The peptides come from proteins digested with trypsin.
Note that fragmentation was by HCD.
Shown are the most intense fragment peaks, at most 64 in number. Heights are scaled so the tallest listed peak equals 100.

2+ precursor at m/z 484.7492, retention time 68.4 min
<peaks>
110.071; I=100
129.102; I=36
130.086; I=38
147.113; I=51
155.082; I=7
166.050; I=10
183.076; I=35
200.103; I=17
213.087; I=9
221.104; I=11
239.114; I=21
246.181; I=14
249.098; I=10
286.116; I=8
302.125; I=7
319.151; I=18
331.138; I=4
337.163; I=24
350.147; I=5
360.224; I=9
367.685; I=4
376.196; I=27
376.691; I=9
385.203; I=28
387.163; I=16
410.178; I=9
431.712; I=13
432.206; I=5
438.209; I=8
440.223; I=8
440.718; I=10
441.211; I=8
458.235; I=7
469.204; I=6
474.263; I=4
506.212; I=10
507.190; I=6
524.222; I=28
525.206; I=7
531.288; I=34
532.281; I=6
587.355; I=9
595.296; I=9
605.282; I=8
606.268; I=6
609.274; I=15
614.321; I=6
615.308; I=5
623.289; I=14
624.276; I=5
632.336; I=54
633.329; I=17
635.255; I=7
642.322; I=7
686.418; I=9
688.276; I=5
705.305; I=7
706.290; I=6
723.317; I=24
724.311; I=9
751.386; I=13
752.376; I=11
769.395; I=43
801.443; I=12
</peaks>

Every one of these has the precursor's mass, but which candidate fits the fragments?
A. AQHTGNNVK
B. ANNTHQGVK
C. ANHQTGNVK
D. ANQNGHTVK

Choose A, AQHTGNNVK. Matched b and y ions: 13 for A, 3 for B, 5 for C and 3 for D.

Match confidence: 0.99
Labelled peaks:
110.071,imm(H)
129.102,y1-H2O
130.086,y1-NH3
147.113,y1
183.076,b2-NH3
200.103,b2
239.114,b5-H2O++
246.181,y2
286.116,GNN internal
319.151,b3-H2O
337.163,b3
360.224,y3
376.196,y7-H2O++
376.691,y7-NH3++
385.203,y7++
387.163,TGNN internal
410.178,HTGN internal
438.209,b4
440.223,y8-H2O++
440.718,y8-NH3++
474.263,y4
531.288,y5
609.274,b6
614.321,y6-H2O
615.308,y6-NH3
632.336,y6
705.305,b7-H2O
706.290,b7-NH3
723.317,b7
751.386,y7-H2O
752.376,y7-NH3
769.395,y7